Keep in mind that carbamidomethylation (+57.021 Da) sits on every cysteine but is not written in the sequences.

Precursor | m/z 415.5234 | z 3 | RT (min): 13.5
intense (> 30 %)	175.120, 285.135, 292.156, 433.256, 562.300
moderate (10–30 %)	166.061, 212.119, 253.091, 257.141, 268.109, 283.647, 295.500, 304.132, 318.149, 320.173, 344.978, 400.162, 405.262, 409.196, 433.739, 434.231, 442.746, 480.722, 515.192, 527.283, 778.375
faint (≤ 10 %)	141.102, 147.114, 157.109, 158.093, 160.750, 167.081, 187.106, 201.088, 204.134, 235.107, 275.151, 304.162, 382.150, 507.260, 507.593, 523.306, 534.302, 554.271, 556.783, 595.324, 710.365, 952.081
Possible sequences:
1. FHDFDHRDR (0.95)
PTMs: none | Elemental formula: C54H73N19O16 | Theoretical neutral mass: 1243.5483 Da | Precursor mass error: +0.1 ppm | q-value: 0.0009 | Measured neutral mass: 1243.548 Da | Residues the ladder does not order: F1-H2, F4-D5, H6-D8
Annotation: y1-H2O 157.109, y1-NH3 158.093, y1 175.120, a2 257.141, y4-NH3^2+ 283.647, b2 285.135, y4^2+ 292.156, b3-H2O 382.150, b3 400.162, int DHR 409.196, y7^2+ 480.722, int HDFD 515.192

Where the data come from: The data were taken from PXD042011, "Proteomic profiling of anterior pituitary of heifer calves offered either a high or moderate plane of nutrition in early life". The sample originates from Bos taurus. Experimental condition: material: anterior pituitary; time: 21 weeks of age. The protein sample was treated with trypsin for digestion. Spectra from Q Exactive HF, fragmentation method HCD.